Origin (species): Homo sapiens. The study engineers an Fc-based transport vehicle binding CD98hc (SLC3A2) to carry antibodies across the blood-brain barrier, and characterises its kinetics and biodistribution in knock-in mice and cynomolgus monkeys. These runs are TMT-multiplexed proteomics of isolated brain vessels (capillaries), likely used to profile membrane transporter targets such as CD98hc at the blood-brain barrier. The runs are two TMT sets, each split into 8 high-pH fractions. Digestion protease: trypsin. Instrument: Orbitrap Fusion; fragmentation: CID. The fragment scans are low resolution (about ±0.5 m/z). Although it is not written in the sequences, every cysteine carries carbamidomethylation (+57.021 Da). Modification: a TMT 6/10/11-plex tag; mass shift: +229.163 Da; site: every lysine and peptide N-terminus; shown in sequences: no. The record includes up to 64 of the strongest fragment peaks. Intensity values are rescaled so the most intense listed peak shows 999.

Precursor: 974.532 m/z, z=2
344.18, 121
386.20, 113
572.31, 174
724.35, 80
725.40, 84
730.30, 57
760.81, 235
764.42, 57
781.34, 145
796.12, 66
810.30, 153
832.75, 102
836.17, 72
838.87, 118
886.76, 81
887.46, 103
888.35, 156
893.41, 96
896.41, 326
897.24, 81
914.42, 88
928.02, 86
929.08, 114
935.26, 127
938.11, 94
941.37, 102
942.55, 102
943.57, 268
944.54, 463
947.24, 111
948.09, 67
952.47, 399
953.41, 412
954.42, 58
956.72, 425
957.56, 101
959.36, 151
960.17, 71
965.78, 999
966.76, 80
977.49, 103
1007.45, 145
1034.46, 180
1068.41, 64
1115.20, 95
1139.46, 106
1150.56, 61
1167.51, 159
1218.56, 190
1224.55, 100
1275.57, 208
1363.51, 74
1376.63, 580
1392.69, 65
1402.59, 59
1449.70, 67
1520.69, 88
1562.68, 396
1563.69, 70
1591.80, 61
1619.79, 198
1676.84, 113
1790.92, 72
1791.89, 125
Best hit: RGETGPSGPVGPAGAVGPR (prob. 99%)
Modifications: only the fixed ones; Elemental formula: C80[13C]4H139N26[15N]O26; Calculated mass: 1947.0489 Da; Explained intensity: 59%; Cleavages seen: 15 of 18; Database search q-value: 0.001; Protein: Collagen alpha-2(I) chain (COL1A2, P08123); Location: 978-996; Measured neutral mass: 1947.049 Da; Residues the ladder does not order: G2-E3, P6-S7, P12-A13
Identified fragments: 386.20 b1; 572.31 b3; 724.35 y8; 725.40 b14^2; 730.30 b5; 760.81 b15^2; 764.42 y9-17; 781.34 y9; 810.30 b6-17; 838.87 b17^2; 887.46 b18^2; 896.41 b7-18; 897.24 b7-18 iso1; 914.42 b7; 953.41 b8-18; 965.78 p-18^2; 977.49 y11; 1034.46 y12; 1068.41 b9; 1150.56 b10-17; 1167.51 b10; 1218.56 y14; 1224.55 b11; 1275.57 y15; 1376.63 y16; 1392.69 b13; 1449.70 b14; 1520.69 b15; 1562.68 y18; 1563.69 y18 iso1; 1591.80 a16; 1619.79 b16; 1676.84 b17